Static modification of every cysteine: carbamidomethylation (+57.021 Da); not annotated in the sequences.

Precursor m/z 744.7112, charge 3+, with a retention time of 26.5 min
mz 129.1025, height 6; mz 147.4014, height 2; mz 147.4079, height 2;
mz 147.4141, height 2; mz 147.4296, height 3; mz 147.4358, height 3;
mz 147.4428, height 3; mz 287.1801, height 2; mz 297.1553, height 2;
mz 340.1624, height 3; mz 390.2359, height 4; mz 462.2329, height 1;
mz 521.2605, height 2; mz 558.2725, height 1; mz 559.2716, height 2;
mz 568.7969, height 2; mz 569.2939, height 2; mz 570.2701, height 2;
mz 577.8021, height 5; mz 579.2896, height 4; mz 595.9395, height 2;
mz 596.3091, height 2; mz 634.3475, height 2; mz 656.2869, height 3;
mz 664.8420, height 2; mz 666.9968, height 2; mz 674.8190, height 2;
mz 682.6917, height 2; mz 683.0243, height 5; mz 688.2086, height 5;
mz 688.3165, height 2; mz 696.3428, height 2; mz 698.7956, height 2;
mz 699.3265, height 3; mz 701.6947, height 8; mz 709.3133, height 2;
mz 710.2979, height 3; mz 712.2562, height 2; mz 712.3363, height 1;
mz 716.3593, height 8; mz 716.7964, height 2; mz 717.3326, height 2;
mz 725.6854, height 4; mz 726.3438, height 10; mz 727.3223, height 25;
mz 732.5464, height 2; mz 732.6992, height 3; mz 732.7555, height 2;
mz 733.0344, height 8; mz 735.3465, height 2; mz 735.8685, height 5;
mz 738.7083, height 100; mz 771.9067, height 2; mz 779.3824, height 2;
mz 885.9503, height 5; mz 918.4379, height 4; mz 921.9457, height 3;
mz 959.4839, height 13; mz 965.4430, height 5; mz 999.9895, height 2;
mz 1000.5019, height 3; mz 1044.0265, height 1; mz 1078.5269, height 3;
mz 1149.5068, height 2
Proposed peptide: EGKFNNTLHLIGEHHDGVSK [99%]
Calculated monoisotopic mass: 2231.1083 Da | Precursor neutral mass: 2231.112 Da
Peak annotations:
mz 129.1025, height 6, id y1-18; mz 147.4014, height 2, id ?; mz 147.4079, height 2, id ?;
mz 147.4141, height 2, id ?; mz 147.4296, height 3, id ?; mz 147.4358, height 3, id ?;
mz 147.4428, height 3, id ?; mz 287.1801, height 2, id ?; mz 297.1553, height 2, id b3-18;
mz 340.1624, height 3, id ?; mz 390.2359, height 4, id y4; mz 462.2329, height 1, id b4;
mz 521.2605, height 2, id b9^2; mz 558.2725, height 1, id b5-18; mz 559.2716, height 2, id ?;
mz 568.7969, height 2, id b10-18^2; mz 569.2939, height 2, id b10-17^2; mz 570.2701, height 2, id ?;
mz 577.8021, height 5, id b10^2; mz 579.2896, height 4, id ?; mz 595.9395, height 2, id ?;
mz 596.3091, height 2, id y11^2; mz 634.3475, height 2, id b11^2; mz 656.2869, height 3, id ?;
mz 664.8420, height 2, id y12^2; mz 666.9968, height 2, id ?; mz 674.8190, height 2, id ?;
mz 682.6917, height 2, id y18^3; mz 683.0243, height 5, id y18^3 M+1; mz 688.2086, height 5, id ?;
mz 688.3165, height 2, id ?; mz 696.3428, height 2, id ?; mz 698.7956, height 2, id ?;
mz 699.3265, height 3, id ?; mz 701.6947, height 8, id y19^3; mz 709.3133, height 2, id ?;
mz 710.2979, height 3, id ?; mz 712.2562, height 2, id ?; mz 712.3363, height 1, id ?;
mz 716.3593, height 8, id ?; mz 716.7964, height 2, id ?; mz 717.3326, height 2, id ?;
mz 725.6854, height 4, id ?; mz 726.3438, height 10, id ?; mz 727.3223, height 25, id ?;
mz 732.5464, height 2, id ?; mz 732.6992, height 3, id ?; mz 732.7555, height 2, id ?;
mz 733.0344, height 8, id ?; mz 735.3465, height 2, id ?; mz 735.8685, height 5, id ?;
mz 738.7083, height 100, id parent-18^3; mz 771.9067, height 2, id y14^2; mz 779.3824, height 2, id y7;
mz 885.9503, height 5, id y16^2; mz 918.4379, height 4, id ?; mz 921.9457, height 3, id b16^2;
mz 959.4839, height 13, id y17^2; mz 965.4430, height 5, id y9; mz 999.9895, height 2, id b18^2;
mz 1000.5019, height 3, id ?; mz 1044.0265, height 1, id ?; mz 1078.5269, height 3, id y10;
mz 1149.5068, height 2, id ?

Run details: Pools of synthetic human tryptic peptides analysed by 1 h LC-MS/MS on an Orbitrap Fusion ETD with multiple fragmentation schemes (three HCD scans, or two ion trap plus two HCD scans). Sample conditions: run type: standard. Fragmentation used: HCD. The peptides are synthetic standards.